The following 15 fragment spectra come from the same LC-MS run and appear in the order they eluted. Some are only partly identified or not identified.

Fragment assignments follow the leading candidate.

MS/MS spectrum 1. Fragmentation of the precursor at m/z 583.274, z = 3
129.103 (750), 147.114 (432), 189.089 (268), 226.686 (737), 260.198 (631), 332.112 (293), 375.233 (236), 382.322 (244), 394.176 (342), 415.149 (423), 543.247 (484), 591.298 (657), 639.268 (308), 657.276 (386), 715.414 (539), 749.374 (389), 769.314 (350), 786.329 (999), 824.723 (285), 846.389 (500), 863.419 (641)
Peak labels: y1+ 147.114, y2+ 260.198, y3+ 375.233, y5+ 591.298, y7+ 749.374, y8+ 863.419, b3+ 332.112, b4+ 415.149, b5+ 543.247, b7+ 786.329, y1-H2O+ 129.103, y8-NH3+ 846.389, b6-H2O+ 639.268, b7-NH3+ 769.314, a2+ 189.089
Shortlist:
1) ESDT(-h2o)KNEVNGTSEDIK (45%)
2) ESDTKNE(-h2o)VNGTSEDIK (20%)
3) ES(-h2o)DTKNEVNGTSEDIK (10%)
4) ESD(-h2o)TKNEVNGTSEDIK (10%)
5) something else (15%)
Same sequence; the site is what is uncertain.

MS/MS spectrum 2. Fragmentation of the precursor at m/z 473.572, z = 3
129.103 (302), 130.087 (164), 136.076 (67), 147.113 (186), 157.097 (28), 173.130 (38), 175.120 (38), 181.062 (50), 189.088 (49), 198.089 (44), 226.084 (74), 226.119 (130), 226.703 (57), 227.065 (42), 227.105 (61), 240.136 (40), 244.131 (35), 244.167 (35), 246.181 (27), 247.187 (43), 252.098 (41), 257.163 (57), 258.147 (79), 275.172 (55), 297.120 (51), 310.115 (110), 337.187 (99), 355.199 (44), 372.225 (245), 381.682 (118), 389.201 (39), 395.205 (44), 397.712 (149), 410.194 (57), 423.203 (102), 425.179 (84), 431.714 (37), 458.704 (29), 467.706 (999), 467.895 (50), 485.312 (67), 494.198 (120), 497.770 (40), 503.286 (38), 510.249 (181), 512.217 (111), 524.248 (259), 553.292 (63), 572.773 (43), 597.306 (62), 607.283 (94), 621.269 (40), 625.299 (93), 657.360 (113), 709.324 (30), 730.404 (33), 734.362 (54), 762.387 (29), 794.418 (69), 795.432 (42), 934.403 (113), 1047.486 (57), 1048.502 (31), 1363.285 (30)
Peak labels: y1+ 147.113, y2+ 275.172, y3+ 372.225, y4+ 485.312, y6+ 657.360, y7+ 794.418, y7++ 397.712, y9++ 497.770, b2+ 226.084, b3+ 297.120, b4+ 425.179, b5+ 512.217, b6+ 625.299, b7++ 381.682, b8++ 410.194, b9+ 934.403, b9++ 467.706, b10+ 1047.486, b10++ 524.248, b11++ 572.773, y1-H2O+ 129.103, y1-NH3+ 130.087, y2-H2O+ 257.163, y2-NH3+ 258.147, y3-NH3+ 355.199, y7-NH3++ 389.201, y10-NH3++ 553.292, b5-H2O+ 494.198, b6-H2O+ 607.283, b9-H2O++ 458.704, a2+ 198.089, precursor-NH3+++ 467.895, int(PQ) 226.119, int(HGD) 310.115, int(SLHG) 395.205, int(LHGD) 423.203
Shortlist:
1) QD(-h2o)AQSLHGDIPQK (50%)
2) QDAQS(-h2o)LHGDIPQK (25%)
3) something else (25%)
Same sequence; the site is what is uncertain.

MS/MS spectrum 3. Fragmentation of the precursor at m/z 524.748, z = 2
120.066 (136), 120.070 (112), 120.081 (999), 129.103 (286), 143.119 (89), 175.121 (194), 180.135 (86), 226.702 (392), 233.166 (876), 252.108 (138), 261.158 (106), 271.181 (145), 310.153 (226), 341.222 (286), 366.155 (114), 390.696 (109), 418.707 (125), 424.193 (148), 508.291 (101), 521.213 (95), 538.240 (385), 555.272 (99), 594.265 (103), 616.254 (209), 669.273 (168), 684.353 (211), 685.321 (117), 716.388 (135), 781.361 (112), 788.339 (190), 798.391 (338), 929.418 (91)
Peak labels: y1+ 120.066, y5+ 616.254, y7+ 788.339, b2+ 261.158, b6+ 684.353, b7+ 798.391, y6-H2O+ 669.273, b7-NH3+ 781.361, b7-H2O++ 390.696, a2+ 233.166, int(HN) 252.108, int(TAH) 310.153, int(HNN) 366.155, int(TAHN) 424.193, imm. F 120.081
Shortlist:
1) LFTAHNNMT (98%)
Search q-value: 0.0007

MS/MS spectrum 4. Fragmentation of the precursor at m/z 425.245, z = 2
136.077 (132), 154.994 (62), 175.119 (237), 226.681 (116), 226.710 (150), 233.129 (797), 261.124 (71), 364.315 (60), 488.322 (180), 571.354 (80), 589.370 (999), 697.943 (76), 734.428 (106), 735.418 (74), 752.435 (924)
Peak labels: y1+ 175.119, y4+ 488.322, y5+ 589.370, y6+ 752.435, b2+ 261.124, y5-H2O+ 571.354, y6-H2O+ 734.428, a2+ 233.129, imm. Y 136.077
Shortlist:
1) PYTTVLR (99%)
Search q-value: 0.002

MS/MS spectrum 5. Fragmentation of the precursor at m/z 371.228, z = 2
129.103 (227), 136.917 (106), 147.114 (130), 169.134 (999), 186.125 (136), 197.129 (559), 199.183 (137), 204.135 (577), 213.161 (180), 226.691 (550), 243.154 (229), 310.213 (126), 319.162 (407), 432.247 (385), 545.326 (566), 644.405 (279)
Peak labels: y1+ 147.114, y2+ 204.135, y3+ 319.162, y4+ 432.247, y5+ 545.326, y6+ 644.405, b2+ 197.129, b3+ 310.213, y1-H2O+ 129.103, y2-H2O+ 186.125, a2+ 169.134, int(VI) 213.161
Shortlist:
1) PVILDGK (99%)
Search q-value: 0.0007

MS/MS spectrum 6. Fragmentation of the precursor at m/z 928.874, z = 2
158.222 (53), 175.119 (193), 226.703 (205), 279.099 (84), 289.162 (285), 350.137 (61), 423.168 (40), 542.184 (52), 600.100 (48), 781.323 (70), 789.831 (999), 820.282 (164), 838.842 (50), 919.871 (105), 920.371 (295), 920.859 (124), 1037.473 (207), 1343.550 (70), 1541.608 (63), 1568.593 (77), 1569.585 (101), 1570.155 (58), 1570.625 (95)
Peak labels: y1+ 175.119, y2+ 289.162, y10+ 1037.473, y15++ 789.831, b2+ 279.099, b3+ 350.137, b7+ 820.282, b15+ 1568.593, y15-NH3++ 781.323, precursor-H2O++ 919.871, precursor-NH3++ 920.371, b15+ isotope 1569.585
Shortlist:
1) YDAFGEDSSSAMGVENR + a sodium ion in place of a proton (+21.982 Da) (site open) (40%)
2) something else (60%)

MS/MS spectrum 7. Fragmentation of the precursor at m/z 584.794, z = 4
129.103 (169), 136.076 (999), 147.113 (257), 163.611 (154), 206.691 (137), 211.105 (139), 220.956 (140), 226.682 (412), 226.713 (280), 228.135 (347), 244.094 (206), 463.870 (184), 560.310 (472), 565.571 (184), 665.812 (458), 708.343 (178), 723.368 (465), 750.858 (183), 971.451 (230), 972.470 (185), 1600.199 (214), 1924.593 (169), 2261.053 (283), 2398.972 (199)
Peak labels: y1+ 147.113, y5+ 560.310, y6+ 723.368, b2+ 228.135, b8+ 971.451, b11++ 665.812, b13++ 750.858, y1-H2O+ 129.103, y17-H2O++ 972.470, b2-NH3+ 211.105, int(NE) 244.094, imm. Y 136.076
Shortlist:
1) VQFKEDSHPFDLGLYNEAVK (90%)
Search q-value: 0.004

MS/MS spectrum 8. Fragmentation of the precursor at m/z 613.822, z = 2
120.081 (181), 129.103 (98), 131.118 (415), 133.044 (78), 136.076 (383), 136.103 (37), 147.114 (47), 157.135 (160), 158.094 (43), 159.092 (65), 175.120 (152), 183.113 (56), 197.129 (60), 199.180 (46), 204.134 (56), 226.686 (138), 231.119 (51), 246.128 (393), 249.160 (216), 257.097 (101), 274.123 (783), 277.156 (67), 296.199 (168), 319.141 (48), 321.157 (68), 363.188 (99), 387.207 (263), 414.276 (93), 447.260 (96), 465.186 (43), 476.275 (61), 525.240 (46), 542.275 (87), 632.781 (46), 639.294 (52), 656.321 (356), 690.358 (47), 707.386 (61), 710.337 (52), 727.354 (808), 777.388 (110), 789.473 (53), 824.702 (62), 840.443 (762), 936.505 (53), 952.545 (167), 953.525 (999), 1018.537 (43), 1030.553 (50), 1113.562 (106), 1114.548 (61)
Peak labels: y1+ 175.120, y4+ 542.275, y5+ 656.321, y6+ 727.354, y7+ 840.443, y8+ 953.525, y9+ 1113.562, b2+ 274.123, b3+ 387.207, y1-NH3+ 158.094, y2-NH3+ 321.157, y5-NH3+ 639.294, y6-NH3+ 710.337, y8-NH3+ 936.505, a2+ 246.128, int(NGF) 319.141, imm. F 120.081, imm. C(cam) 133.044, imm. Y 136.076
Shortlist:
1) LC(cam)LLANGFYR (99%)
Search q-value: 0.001

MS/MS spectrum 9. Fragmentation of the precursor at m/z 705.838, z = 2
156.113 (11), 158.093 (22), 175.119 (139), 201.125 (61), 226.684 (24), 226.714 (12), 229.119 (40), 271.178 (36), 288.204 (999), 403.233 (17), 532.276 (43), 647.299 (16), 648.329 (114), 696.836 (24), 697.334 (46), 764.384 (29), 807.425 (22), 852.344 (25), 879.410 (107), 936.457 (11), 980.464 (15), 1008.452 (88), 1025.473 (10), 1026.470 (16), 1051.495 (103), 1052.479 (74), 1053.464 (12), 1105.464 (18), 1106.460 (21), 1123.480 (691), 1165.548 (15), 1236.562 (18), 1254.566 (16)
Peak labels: y1+ 175.119, y2+ 288.204, y3+ 403.233, y4+ 532.276, y5+ 647.299, y11++ 648.329, b2+ 229.119, b7+ 764.384, b8+ 879.410, b9+ 1008.452, b10+ 1123.480, b11+ 1236.562, y1-NH3+ 158.093, y2-NH3+ 271.178, y7-NH3+ 852.344, y10-NH3+ 1165.548, b10-H2O+ 1105.464, a2+ 201.125, a9+ 980.464, precursor-H2O++ 696.836, precursor-NH3++ 697.334, b10-H2O+ isotope 1106.460
Shortlist:
1) DIISIAEDEDLR, carrying a sodium ion in place of a proton (+21.982 Da) at an undetermined site (90%)

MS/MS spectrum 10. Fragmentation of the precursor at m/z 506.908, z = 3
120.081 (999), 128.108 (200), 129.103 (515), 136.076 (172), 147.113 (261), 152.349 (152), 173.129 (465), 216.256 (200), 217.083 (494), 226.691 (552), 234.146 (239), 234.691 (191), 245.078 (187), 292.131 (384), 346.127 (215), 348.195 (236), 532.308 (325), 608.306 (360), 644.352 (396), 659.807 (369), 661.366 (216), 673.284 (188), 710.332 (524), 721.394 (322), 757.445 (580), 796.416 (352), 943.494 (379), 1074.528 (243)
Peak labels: y1+ 147.113, y2+ 234.146, y5+ 532.308, y7+ 796.416, y8+ 943.494, y9+ 1074.528, y11++ 659.807, y12++ 710.332, y1-H2O+ 129.103, a2+ 173.129, int(TD) 217.083, int(DE) 245.078, int(TDE) 346.127, imm. F 120.081
Shortlist:
1) VTDEMFLEALNSK, carrying a sodium ion in place of a proton (+21.982 Da) at an undetermined site (90%)

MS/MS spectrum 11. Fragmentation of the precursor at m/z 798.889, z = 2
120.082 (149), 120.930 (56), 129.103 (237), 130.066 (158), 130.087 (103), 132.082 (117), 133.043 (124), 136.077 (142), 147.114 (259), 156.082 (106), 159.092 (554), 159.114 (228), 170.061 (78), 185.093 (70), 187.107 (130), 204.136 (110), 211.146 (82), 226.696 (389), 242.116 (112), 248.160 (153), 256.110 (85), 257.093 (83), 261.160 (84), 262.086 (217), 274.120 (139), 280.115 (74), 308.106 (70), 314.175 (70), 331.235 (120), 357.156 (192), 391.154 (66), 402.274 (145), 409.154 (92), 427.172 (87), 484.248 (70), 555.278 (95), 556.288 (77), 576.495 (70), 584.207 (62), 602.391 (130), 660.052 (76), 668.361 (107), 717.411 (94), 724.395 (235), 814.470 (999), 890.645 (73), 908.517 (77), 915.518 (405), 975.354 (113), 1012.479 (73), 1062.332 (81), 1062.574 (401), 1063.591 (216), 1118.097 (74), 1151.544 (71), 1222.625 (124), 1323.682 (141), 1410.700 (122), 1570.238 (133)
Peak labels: y1+ 147.114, y3+ 331.235, y4+ 402.274, y6+ 602.391, y7+ 717.411, y8+ 814.470, y9+ 915.518, y11+ 1222.625, y12+ 1323.682, y13+ 1410.700, b2+ 274.120, y1-H2O+ 129.103, y1-NH3+ 130.087, b2-H2O+ 256.110, b3-H2O+ 357.156, int(TC(cam)) 262.086, int(C(cam)F) 308.106, int(TC(cam)F) 409.154, int(PDSLAA) 555.278, imm. F 120.082, imm. C(cam) 133.043, imm. W 159.092
Shortlist:
1) WSTC(cam)FTPDSLAALK (99%)
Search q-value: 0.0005

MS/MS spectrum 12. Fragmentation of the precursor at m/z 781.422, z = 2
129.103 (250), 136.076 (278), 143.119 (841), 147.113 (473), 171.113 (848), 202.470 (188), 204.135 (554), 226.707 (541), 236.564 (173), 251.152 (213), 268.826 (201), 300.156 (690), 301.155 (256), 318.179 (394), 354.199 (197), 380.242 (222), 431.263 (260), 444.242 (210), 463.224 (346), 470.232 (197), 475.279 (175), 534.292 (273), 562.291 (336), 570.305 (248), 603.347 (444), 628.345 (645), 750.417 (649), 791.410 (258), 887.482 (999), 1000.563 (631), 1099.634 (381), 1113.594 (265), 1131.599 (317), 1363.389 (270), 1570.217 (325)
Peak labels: y1+ 147.113, y2+ 204.135, y3+ 318.179, y4+ 431.263, y6+ 603.347, y7+ 750.417, y8+ 887.482, y8++ 444.242, y9+ 1000.563, y10+ 1099.634, b2+ 171.113, b3+ 300.156, b4+ 463.224, b5+ 562.291, b10+ 1131.599, y1-H2O+ 129.103, y3-NH3+ 301.155, a2+ 143.119, a5+ 534.292, int(LH) 251.152, imm. Y 136.076
Shortlist:
1) GLEYVLHFTALNGK (99%)
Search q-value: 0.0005

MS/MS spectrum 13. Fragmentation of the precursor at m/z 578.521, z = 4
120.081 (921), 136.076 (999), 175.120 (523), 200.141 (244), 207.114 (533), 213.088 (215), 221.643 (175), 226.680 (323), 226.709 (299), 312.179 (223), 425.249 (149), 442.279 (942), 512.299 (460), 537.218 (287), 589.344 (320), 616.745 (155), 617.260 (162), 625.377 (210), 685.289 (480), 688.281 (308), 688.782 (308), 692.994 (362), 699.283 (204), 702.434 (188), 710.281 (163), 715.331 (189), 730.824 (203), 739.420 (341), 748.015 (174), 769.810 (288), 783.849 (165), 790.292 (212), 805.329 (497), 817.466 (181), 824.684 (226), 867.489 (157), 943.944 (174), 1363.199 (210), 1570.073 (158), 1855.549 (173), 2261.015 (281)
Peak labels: y1+ 175.120, y4+ 442.279, y4++ 221.643, y5+ 589.344, y6+ 702.434, y7+ 817.466, y18+++ 692.994, b12++ 699.283, b14++ 805.329, y4-NH3+ 425.249, a2+ 207.114, int(PD) 213.088, imm. F 120.081, imm. Y 136.076
Shortlist:
1) AYGDFAWSNPLHPDIFPGLR + a calcium ion in place of two protons (+37.947 Da) (site open) (40%)
2) something else (60%)

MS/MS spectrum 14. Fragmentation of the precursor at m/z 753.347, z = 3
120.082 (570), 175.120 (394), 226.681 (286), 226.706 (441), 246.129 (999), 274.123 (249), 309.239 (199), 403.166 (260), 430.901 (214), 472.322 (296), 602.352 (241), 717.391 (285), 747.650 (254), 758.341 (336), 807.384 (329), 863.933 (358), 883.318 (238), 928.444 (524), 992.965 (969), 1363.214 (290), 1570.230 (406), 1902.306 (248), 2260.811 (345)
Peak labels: y1+ 175.120, y4+ 472.322, y14++ 807.384, y15++ 863.933, y16++ 928.444, y17++ 992.965, b2+ 274.123, b3+ 403.166, a2+ 246.129, imm. F 120.082
Shortlist:
1) C(cam)LEELVFGDVENDEDALLR with a sodium ion in place of a proton (+21.982 Da) (unlocalised) (40%)
2) something else (60%)

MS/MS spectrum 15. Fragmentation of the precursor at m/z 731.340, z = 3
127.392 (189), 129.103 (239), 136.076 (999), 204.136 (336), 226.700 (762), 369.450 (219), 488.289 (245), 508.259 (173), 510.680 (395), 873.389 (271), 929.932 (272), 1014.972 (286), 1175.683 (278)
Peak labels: y2+ 204.136, y14++ 873.389, y15++ 929.932, y17++ 1014.972, y1-H2O+ 129.103, imm. Y 136.076
Shortlist:
1) YGIIC(cam)MEDLIHEIYTVGK + a calcium ion in place of two protons (+37.947 Da) (site open) (40%)
2) something else (60%)

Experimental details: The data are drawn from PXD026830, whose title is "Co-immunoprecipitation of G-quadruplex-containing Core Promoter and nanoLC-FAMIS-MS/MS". Derived from Homo sapiens. Conditions of this sample: strain: HEK293T; material: nuclear extract; extract: pull-down with biotinylated G4-containing core promoter DNA; treatment: vehicle (DMSO). Enzyme used for proteolysis: trypsin. Fragment spectra were generated by HCD and measured on Orbitrap Exploris 480.